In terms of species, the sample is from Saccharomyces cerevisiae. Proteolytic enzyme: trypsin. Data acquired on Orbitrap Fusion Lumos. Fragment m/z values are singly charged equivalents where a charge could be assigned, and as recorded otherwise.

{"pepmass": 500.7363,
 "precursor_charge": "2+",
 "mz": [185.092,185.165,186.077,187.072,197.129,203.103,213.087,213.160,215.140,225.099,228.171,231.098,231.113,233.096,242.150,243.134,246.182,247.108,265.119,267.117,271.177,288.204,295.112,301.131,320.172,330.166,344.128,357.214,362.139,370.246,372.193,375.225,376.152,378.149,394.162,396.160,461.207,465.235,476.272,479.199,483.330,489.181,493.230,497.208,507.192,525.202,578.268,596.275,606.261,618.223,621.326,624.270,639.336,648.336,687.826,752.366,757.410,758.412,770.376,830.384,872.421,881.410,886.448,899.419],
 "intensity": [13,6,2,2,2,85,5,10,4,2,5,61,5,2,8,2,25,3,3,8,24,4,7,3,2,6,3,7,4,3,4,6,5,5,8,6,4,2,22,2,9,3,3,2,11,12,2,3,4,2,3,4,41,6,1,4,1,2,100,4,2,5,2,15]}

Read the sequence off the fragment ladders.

Precursor m/z 500.7363 at 2+ works out to 999.458 Da neutral mass.

y ions in order from the C-terminus, measured from water plus a proton (19.018):
y2 246.182: +227.164 = perhaps K + V (order unknown)
y3 375.225: +129.043 = E
y4 476.272: +101.047 = T
y5 639.336: +163.064 = Y
y6 770.376: +131.040 = M
y7 899.419: +129.043 = E
Mass difference, last y ion to MH+: 101.05 = T

b series, N-terminal end first, starting from the mass of a proton (1.007):
b2 231.098: +230.091 = perhaps E + T, or M + V (order unknown)
b3 362.139: +131.041 = M
b4 525.202: +163.063 = Y

That gives TEMYTE[227.164]; these steps do not settle the rest.

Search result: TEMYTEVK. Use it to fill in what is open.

227.164 = VK (calculated 227.163)
Whole peptide: calculated 999.458 Da, measured 999.458.

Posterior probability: 99%
Marked peaks:
203.103  a2
213.087  b2-18
228.171  y2-18
231.098  b2
246.182  y2
247.108  internal YT-18
265.119  internal YT
267.117  internal MY-28
295.112  internal MY
320.172  y5(2+)
330.166  internal TEV
344.128  b3-18
357.214  y3-18
362.139  b3
375.225  y3
376.152  internal YTE-18
378.149  internal MYT-18
394.162  internal YTE
396.160  internal MYT
476.272  y4
493.230  internal YTEV
497.208  a4
507.192  b4-18
525.202  b4
621.326  y5-18
639.336  y5
752.366  y6-18
770.376  y6
881.410  y7-18
899.419  y7